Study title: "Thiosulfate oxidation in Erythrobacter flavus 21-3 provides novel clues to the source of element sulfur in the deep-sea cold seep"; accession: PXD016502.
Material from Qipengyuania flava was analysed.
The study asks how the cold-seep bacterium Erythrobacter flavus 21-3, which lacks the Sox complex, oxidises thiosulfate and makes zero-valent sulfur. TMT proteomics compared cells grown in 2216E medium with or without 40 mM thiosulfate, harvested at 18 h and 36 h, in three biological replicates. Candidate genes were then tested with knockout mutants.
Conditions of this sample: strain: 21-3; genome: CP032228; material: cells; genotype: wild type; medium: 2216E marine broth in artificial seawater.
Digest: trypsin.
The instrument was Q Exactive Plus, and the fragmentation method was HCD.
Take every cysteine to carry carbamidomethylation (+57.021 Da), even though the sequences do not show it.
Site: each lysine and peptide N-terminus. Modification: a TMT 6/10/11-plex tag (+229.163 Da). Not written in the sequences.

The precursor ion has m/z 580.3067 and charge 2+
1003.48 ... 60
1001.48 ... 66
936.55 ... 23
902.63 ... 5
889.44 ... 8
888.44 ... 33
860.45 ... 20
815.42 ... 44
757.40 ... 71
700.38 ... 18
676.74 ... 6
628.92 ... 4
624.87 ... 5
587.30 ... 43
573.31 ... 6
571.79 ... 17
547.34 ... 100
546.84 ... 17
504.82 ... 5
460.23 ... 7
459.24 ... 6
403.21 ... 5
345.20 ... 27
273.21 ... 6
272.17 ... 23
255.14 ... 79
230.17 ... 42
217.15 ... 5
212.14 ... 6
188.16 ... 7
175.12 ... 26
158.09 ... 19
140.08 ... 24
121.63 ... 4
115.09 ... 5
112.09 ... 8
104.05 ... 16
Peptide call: DNQLGMPR
Chance of being right: 99%
PTMs: only the fixed ones
Explained intensity: 59%
Protein: MBL fold metallo-hydrolase (D0Y83_08980, A0A222EUX0)
Observed mass: 1158.599 Da
Stretches of unproven order: none
Peak identities:
104.05 → M immonium
112.09 → R-NH3 immonium
158.09 → y1-NH3
175.12 → y1
230.17 → whole tag
255.14 → y2-NH3
272.17 → y2
345.20 → b1
403.21 → y3
459.24 → b2
460.23 → y4
571.79 → p-NH3++
573.31 → y5
587.30 → b3
700.38 → b4
757.40 → b5
815.42 → y7
860.45 → a6
888.44 → b6